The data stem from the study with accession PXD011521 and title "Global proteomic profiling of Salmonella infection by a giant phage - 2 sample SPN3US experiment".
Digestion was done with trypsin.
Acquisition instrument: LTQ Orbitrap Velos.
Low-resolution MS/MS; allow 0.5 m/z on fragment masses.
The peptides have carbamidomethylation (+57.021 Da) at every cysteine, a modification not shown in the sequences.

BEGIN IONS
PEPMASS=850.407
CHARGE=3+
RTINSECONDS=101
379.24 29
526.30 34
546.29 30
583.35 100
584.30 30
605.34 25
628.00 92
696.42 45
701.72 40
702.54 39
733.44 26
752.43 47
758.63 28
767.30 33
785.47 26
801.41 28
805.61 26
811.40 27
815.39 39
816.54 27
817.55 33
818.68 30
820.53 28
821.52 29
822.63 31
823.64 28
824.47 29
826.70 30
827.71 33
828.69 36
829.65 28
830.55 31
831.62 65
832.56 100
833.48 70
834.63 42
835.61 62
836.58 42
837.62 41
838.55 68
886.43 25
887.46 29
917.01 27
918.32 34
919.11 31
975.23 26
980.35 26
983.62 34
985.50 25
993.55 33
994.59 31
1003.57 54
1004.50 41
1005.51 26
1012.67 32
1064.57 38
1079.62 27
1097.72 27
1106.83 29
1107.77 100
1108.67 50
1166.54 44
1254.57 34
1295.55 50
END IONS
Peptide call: (ac)-LSLNDASLFYEPESSSALGFGFR
ID confidence: long shot
Fragment ions:
379.24	y3
526.30	y4
583.35	y5
696.42	y6
767.30	y7
1254.57	y12
628.00	y12++
1097.72	y20++
1003.57	b9
1166.54	b10
1295.55	b11
1012.67	b19++
985.50	b9-H2O
752.43	b13-H2O++
975.23	b18-H2O++
584.30	y5 13C
1004.50	b9 13C